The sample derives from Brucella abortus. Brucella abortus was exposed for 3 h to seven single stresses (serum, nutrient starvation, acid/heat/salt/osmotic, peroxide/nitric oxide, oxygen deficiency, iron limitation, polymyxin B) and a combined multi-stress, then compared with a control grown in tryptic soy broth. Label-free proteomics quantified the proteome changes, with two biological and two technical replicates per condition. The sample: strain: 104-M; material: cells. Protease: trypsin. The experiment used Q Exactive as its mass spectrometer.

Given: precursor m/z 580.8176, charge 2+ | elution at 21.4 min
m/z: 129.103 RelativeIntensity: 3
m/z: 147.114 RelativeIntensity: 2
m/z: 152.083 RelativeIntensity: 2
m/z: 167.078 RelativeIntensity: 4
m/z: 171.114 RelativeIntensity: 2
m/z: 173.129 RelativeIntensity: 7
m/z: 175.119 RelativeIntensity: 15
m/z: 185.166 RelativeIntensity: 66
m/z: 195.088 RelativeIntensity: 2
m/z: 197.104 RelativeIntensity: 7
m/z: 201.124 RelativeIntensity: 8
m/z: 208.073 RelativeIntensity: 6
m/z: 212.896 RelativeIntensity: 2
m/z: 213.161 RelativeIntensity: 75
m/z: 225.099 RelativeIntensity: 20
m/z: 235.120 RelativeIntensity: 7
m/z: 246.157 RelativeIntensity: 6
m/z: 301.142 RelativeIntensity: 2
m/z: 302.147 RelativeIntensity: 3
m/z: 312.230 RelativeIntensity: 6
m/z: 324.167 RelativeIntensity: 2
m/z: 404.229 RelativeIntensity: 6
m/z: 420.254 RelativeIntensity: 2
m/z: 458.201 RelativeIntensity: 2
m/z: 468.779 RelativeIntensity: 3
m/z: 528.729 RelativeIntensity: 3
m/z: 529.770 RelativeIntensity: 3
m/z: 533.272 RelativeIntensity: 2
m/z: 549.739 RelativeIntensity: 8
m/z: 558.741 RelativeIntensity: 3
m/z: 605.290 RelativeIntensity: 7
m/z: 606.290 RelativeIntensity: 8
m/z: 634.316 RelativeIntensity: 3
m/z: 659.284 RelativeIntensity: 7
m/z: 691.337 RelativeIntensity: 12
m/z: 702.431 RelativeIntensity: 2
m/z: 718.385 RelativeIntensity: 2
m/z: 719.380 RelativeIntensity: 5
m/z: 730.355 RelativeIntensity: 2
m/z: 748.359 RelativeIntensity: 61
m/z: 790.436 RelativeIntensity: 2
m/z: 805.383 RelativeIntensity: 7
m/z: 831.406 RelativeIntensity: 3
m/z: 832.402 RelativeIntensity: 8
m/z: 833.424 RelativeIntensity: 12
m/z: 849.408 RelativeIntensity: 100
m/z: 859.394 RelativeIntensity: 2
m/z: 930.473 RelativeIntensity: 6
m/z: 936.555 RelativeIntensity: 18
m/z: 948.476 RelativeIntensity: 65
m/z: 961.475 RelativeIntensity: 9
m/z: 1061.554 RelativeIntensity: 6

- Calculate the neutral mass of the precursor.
  1159.621 Da. Working: subtract the proton mass 1.00728 from the m/z, then multiply by 2.

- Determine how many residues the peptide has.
  11 residues.

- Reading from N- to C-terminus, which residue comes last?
  Arginine [R].

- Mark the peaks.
  175.119: y1
404.229: y3
533.272: y4
634.316: y5
691.337: y6
748.359: y7
849.408: y8
948.476: y9
1061.554: y10
213.161: b2
312.230: b3
730.355: y7-H2O
831.406: y8-H2O
930.473: y9-H2O
185.166: a2
173.129: int(VT-CO)
201.124: int(VT)

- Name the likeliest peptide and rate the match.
  1. VLVTGGTETQR (0.99)